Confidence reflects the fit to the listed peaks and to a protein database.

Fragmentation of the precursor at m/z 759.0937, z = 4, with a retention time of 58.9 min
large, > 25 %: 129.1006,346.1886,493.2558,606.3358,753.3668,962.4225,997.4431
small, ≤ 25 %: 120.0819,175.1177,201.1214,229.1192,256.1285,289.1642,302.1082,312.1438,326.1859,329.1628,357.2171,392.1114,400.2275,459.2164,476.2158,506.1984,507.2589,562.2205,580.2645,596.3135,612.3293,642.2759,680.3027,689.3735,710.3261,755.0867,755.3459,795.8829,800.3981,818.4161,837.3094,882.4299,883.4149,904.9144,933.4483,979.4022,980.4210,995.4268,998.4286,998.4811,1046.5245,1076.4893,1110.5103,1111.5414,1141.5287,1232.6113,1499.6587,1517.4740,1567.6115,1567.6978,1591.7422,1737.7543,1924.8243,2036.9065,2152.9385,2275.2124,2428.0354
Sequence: DLKPSAPPSSTHDDAAM[Oxidation]ADLDEM[Oxidation]IFGNR
P(correct): 0.99
Modified residues: oxidation on M17 and oxidation on M23
Chemical formula: C126H197N35O48S2
Theoretical neutral mass: 3032.3492 Da
Matched intensity: 64%
Bond coverage: 15 of 27
Stretches of unproven order: D1-L2, P4-A6, P7-A16
Assignments: 175.12 [y1], 289.16 [y2], 346.19 [y3], 493.26 [y4], 606.34 [y5], 753.37 [y6], 882.43 [y7], 997.44 [y8], 1110.51 [y9], 229.12 [b2], 357.22 [b3], 612.33 [b6], 795.88 [b16²⁺], 1737.75 [b17], 904.91 [b18²⁺], 962.42 [b19²⁺], 2036.91 [b20], 1076.49 [b21²⁺], 2428.04 [b23], 329.16 [y3-NH3], 476.22 [y4-NH3], 689.37 [y6-CH4SO], 818.42 [y7-CH4SO], 933.45 [y8-CH4SO], 980.42 [y8-NH3], 1046.52 [y9-CH4SO], 1567.70 [y14-H2O], 201.12 [a2], 256.13 [int PSA], 392.11 [int DEM[Oxidation]], 120.08 [immonium F]

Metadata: Experimental condition: organism: Physcomitrella patens. The digest was prepared with trypsin. Instrument for these spectra: TripleTOF 5600.